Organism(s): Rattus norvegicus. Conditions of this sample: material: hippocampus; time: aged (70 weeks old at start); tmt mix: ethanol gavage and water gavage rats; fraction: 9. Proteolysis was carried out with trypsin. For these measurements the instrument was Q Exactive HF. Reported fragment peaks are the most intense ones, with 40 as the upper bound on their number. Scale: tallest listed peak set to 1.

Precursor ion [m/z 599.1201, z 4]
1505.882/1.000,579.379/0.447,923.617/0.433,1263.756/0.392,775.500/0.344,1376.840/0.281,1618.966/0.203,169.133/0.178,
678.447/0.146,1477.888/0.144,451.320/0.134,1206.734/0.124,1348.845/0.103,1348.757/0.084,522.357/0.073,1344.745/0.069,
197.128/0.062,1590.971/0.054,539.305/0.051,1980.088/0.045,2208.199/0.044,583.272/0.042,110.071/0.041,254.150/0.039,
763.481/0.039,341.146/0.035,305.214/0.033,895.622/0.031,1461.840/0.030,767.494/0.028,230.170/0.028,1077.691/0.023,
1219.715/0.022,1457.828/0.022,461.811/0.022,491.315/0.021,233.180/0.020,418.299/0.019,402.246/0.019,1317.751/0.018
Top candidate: [+304.2071]-SVK[+304.2071]PGEGLELPVGAK[+304.2071]
Confidence: 0.99
Precursor error: +0.1 ppm
Observed mass: 2392.451 Da
Stretches of unproven order: S1-V2, P4-G5
Interpreted peaks:
1505.882 → b9
579.379 → y3
923.617 → b3
1263.756 → b7
775.500 → y5
1376.840 → b8
1618.966 → b10
169.133 → int. PV-CO
678.447 → y4
1477.888 → a9
451.320 → y1
1206.734 → b6
1348.845 → a8
522.357 → y2
197.128 → int. PV
1590.971 → a10
583.272 → int. PGEGLE
254.150 → int. PVG
341.146 → int. PGEG
305.214 → whole tag
895.622 → a3
1077.691 → b5
491.315 → b2